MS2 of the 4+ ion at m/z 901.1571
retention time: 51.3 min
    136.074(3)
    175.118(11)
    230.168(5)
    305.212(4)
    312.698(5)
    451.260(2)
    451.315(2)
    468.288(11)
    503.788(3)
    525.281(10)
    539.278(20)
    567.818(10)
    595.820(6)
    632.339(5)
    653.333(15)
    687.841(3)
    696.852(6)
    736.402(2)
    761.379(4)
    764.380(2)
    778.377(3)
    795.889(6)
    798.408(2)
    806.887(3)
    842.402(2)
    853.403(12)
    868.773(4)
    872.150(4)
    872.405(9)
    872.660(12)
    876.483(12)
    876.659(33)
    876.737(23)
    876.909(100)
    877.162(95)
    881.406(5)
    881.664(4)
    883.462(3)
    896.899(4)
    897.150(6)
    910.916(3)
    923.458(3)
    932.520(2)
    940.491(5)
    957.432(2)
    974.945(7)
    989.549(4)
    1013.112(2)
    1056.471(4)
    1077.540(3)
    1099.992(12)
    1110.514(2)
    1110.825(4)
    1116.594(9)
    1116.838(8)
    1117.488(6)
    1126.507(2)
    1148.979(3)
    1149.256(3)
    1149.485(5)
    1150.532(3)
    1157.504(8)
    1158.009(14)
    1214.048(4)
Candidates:
1) [TMTpro]-RGMAYGHIDSYGADDS[Phospho]EEEGAGPVERPPVR, 99%
Modified residues: a TMTpro tag on the N-terminus and phosphorylation on S16 | Monoisotopic mass: 3600.6265 Da | Precursor mass error: -7.6 ppm | Matched intensity: 77% | Bonds covered: 17 of 29 | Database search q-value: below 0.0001 | From protein: E3 ubiquitin-protein ligase Praja-1 (PJA1, Q8NG27) | Taxon: Homo sapiens | Observed mass: 3600.599 Da
Ions assigned: 876.909 p-H3PO4++++ isotope, 877.162 p-H3PO4++++ 2nd isotope, 876.659 p-H3PO4++++, 539.278 b7++, 653.333 b9++, 1158.009 y22-H3PO4++ isotope, 853.403 y16-H3PO4++, 1099.992 y21-H3PO4++, 175.118 y1, 468.288 y4, 567.818 y11++, 1157.504 y22-H3PO4++, 974.945 y19-H3PO4++, 595.820 b8++, 696.852 b10++, 795.889 y15-H3PO4++, 897.150 p-NH3++++ isotope, 632.339 y12++, 1149.485 y21++ isotope, 312.698 y5++, 940.491 b6, 1056.471 b17-H3PO4++, 305.212 whole tag, 1214.048 y23-H3PO4++, 989.549 y9-NH3, 761.379 y14++, 896.899 p-NH3++++, 778.377 b11++, 1077.540 b7, 503.788 y9++, 923.458 b6-NH3, 883.462 b5, 1148.979 y21++, 687.841 b10-H2O++, 910.916 y17-H3PO4++, 806.887 b12++, 136.074 imm(Y), 451.260 y4-NH3, 957.432 b15++, 932.520 y8-NH3, 842.402 b13++, 736.402 y6-NH3

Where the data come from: The study covers Homo sapiens and Bos taurus. Sample conditions: strain: Expi293; material: cell line tryptic peptides; treatment: pooled quench conditions; extract: phosphopeptide enriched (Zr IMAC); pooled channels: Tris, hydroxylamine, methylamine quench. Proteolysis was carried out with trypsin. Spectra from Orbitrap Ascend, fragmentation method HCD.